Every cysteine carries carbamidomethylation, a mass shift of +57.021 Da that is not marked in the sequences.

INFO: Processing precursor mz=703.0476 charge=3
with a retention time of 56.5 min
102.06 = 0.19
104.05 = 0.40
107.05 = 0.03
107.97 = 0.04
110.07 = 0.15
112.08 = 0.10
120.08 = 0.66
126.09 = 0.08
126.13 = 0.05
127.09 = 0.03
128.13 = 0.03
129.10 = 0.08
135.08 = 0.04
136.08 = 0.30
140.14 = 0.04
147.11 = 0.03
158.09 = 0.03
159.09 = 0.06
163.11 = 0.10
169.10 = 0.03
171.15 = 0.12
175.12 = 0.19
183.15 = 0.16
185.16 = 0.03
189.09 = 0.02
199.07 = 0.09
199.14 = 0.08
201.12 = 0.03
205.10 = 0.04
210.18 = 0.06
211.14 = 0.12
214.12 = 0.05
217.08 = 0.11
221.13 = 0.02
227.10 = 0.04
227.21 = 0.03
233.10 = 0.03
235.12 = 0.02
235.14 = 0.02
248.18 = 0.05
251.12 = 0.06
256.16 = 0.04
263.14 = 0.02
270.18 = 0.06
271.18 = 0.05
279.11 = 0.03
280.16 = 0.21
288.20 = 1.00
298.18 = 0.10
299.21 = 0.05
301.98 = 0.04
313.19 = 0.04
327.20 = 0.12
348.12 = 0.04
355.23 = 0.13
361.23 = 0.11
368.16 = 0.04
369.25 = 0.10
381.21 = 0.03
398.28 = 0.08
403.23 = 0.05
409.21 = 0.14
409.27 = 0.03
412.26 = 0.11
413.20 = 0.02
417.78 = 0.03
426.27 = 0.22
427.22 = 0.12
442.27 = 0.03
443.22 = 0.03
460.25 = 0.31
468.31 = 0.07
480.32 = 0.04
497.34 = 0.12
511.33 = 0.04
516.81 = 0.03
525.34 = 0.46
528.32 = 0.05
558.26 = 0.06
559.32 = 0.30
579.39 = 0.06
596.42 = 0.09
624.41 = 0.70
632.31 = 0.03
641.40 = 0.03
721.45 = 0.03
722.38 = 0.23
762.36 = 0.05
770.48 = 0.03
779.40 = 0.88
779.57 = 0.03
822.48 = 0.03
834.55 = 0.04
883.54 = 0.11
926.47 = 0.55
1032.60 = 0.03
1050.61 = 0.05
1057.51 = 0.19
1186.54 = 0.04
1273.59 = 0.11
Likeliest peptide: VVK[Formyl]GLVPLSEMFGYVGDLR
Conf.: 0.85
Also possible: none
Calculated monoisotopic mass: 2106.1183 Da
Mass error: +1.2 ppm
Peak identities:
mz,ion
102.06,immonium E
104.05,immonium M
120.08,immonium F
136.08,immonium Y
158.09,y1-NH3
171.15,a2
175.12,y1
183.15,internal-PL-CO
189.09,internal-SE-CO
199.07,internal-SE-H2O
199.14,b2
201.12,internal-LS
205.10,internal-FG
211.14,internal-PL
214.12,internal-K[Formyl]G
217.08,internal-SE
235.14,internal-YV-CO
251.12,internal-MF-CO
256.16,internal-VK[Formyl]
263.14,internal-YV
270.18,internal-GLV
271.18,y2-NH3
279.11,internal-MF
280.16,y5 2+
288.20,y2
298.18,internal-PLS
313.19,internal-VK[Formyl]G
327.20,internal-K[Formyl]GL
348.12,internal-SEM
355.23,b3
361.23,b7 2+
368.16,internal-FGY
403.23,y3
412.26,b4
417.78,b8 2+
426.27,internal-VK[Formyl]GL
427.22,internal-PLSE
443.22,y4-NH3
460.25,y4
497.34,a5
516.81,b10-H2O 2+
525.34,b5
558.26,internal-PLSEM
559.32,y5
596.42,a6
624.41,b6
721.45,b7
722.38,y6
779.40,y7
834.55,b8
926.47,y8
1032.60,b10-H2O
1050.61,b10
1057.51,y9
1186.54,y10
1273.59,y11

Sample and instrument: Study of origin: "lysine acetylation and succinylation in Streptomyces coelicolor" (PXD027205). Sample from Streptomyces coelicolor. Conditions of this sample: strain: M145; material: mycelium cells; medium: TSB with 50 mM glucose; time: log phase, 2 days. The proteins were cleaved with trypsin. Spectra were acquired by HCD fragmentation; the instrument was Q Exactive HF-X.